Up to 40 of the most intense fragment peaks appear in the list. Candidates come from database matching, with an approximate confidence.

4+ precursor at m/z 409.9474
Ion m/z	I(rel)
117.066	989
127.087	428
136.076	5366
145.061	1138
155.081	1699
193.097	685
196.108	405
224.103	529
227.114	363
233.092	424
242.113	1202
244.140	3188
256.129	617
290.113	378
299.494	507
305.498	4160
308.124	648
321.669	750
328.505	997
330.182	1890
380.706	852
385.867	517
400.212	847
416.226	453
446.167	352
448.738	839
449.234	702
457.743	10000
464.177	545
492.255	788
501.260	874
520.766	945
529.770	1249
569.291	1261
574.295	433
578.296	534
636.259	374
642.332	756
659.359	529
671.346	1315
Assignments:
117.066 → a2
127.087 → internal PG-CO
136.076 → immonium Y
145.061 → b2
155.081 → internal PG
224.103 → internal SPG-H2O
242.113 → internal SPG
244.140 → y2-H2O
256.129 → internal PGT
290.113 → b3-H2O
305.498 → y9^3+
308.124 → b3
321.669 → y6-NH3^2+
330.182 → y6^2+
380.706 → y7^2+
385.867 → y12^3+
400.212 → y8-H2O^2+
448.738 → y9-H2O^2+
449.234 → y9-NH3^2+
457.743 → y9^2+
464.177 → b5-H2O
492.255 → y10-H2O^2+
501.260 → y10^2+
520.766 → y11-H2O^2+
529.770 → y11^2+
569.291 → y12-H2O^2+
578.296 → y12^2+
636.259 → b7
642.332 → y6-NH3
659.359 → y6
Rank 1: SGYSSPGSPGTPGSRSR (confidence 99%)
Modified residues: none
Elemental formula: C66H105N23O26
Precursor error: +0.2 ppm
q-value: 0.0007
Taxon: Homo sapiens
Precursor neutral mass: 1635.760 Da

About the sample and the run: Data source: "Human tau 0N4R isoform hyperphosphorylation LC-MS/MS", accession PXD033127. Sample source (organism): Homo sapiens. Sample details: material: recombinant tau 0N4R protein; genotype: wild type tau; treatment: PKA then GSK-3beta phosphorylation. For digestion, trypsin was used. MS/MS acquired on Q Exactive.